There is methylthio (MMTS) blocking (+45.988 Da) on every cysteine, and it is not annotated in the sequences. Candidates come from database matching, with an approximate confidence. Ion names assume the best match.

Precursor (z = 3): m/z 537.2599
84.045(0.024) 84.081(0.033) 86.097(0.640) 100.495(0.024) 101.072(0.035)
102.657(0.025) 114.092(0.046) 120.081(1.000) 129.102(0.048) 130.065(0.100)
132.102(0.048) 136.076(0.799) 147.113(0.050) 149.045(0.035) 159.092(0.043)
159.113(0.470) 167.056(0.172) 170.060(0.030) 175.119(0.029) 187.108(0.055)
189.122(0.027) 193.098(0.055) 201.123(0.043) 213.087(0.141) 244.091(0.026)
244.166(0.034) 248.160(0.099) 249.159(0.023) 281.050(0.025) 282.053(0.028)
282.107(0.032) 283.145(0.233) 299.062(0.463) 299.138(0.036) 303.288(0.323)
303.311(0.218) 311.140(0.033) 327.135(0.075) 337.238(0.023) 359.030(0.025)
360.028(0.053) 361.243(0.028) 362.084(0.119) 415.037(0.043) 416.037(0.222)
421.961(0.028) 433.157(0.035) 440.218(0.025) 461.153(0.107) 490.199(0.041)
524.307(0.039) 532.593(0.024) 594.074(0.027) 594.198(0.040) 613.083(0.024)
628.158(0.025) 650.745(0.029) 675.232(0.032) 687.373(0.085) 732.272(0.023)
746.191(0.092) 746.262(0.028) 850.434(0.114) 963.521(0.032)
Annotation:
147.113: y1 +K
248.160: y2 +T
361.243: y3 +L
524.307: y4 +Y
687.373: y5 +Y
850.434: y6 +Y
963.521: y7 +L
187.108: b2 +SV
129.102: y1-H2O
159.113: a2
362.084: int PDC
440.218: int LYY
461.153: int VPDC
490.199: int YYY
84.081: imm. K-NH3
86.097: imm. L/I
136.076: imm. Y
Assignment: SVPDCVLYYYLTK (firm)
Modified residues: only the fixed ones
Elemental formula: C75H112N14O21S2
Calculated mass: 1608.7568 Da
Mass error: +0.7 ppm
Bonds covered: 8 of 12
Stretches of unproven order: S1-V2, P3-V6

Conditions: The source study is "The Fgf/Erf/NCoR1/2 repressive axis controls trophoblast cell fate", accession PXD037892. Sample: Mus musculus. Protein cleavage by trypsin. The experiment used HCD for fragmentation.